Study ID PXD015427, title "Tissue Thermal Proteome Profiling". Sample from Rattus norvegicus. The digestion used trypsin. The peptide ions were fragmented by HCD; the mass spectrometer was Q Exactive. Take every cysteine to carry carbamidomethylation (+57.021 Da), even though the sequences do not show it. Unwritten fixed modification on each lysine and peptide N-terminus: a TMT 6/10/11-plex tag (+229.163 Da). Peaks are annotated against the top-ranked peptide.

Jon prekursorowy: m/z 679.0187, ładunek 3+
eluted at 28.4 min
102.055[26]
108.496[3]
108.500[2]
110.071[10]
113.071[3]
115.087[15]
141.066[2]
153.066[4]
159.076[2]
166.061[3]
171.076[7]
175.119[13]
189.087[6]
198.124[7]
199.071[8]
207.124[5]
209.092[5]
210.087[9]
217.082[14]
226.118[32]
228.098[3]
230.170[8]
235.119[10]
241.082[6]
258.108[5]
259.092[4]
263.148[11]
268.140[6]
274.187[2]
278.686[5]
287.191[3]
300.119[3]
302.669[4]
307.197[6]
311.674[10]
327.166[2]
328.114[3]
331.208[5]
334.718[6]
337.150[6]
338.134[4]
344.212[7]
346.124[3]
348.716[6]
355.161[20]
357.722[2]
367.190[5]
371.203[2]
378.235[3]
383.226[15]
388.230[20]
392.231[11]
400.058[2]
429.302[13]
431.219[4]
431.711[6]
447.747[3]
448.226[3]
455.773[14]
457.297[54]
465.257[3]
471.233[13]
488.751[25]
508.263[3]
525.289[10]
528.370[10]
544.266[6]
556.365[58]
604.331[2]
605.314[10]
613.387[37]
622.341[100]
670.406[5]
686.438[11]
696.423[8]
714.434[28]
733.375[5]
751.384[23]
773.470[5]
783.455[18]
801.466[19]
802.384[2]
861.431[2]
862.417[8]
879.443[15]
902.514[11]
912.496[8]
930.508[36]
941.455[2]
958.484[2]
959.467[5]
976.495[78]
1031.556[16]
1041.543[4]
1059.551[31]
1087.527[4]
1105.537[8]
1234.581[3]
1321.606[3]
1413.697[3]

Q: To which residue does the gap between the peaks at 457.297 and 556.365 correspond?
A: The peaks are 99.068 apart, matching valine (V) with residue mass 99.068.

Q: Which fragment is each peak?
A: {"175.119": "y1 +R", "274.187": "y2 +V", "331.208": "y3 +G", "388.230": "y4 +G", "525.289": "y5 +H", "263.148": "y5++", "622.341": "y6 +P", "311.674": "y6++", "751.384": "y7 +E", "879.443": "y8 +Q", "976.495": "y9 +P", "488.751": "y9++", "1105.537": "y10 +E", "1234.581": "y11 +E", "1321.606": "y12 +S", "287.191": "b1 +G", "344.212": "b2 +G", "457.297": "b3 +L", "556.365": "b4 +V", "613.387": "b5 +G", "714.434": "b6 +T", "801.466": "b7 +S", "930.508": "b8 +E", "1059.551": "b9 +E", "1413.697": "b12 +PQE", "371.203": "y4-NH3", "508.263": "y5-NH3", "605.314": "y6-NH3", "733.375": "y7-H2O", "367.190": "y7-H2O++", "861.431": "y8-H2O", "862.417": "y8-NH3", "431.219": "y8-H2O++", "431.711": "y8-NH3++", "958.484": "y9-H2O", "959.467": "y9-NH3", "1087.527": "y10-H2O", "544.266": "y10-H2O++", "696.423": "b6-H2O", "783.455": "b7-H2O", "912.496": "b8-H2O", "1041.543": "b9-H2O", "429.302": "a3", "528.370": "a4", "686.438": "a6", "773.470": "a7", "902.514": "a8", "1031.556": "a9", "141.066": "GT-H2O internal", "159.076": "GT internal", "171.076": "TS-H2O internal", "189.087": "TS internal", "198.124": "PQ-CO internal", "199.071": "SE-H2O internal", "207.124": "PH-CO internal", "217.082": "SE internal", "226.118": "PQ internal", "235.119": "PH internal", "241.082": "EE-H2O internal", "258.108": "QE internal", "259.092": "EE internal", "328.114": "SEE-H2O internal", "337.150": "EPQ-H2O internal", "346.124": "SEE internal", "355.161": "EPQ internal", "448.226": "PHGGV internal", "102.055": "imm. E", "110.071": "imm. H", "230.170": "tag ion"}

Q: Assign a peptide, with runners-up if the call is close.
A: GGLVGTSEEPQEPHGGVR (prob. 99%)

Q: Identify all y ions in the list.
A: y1, y2, y3, y4, y5, y6, y7, y8, y9, y10, y11 and y12.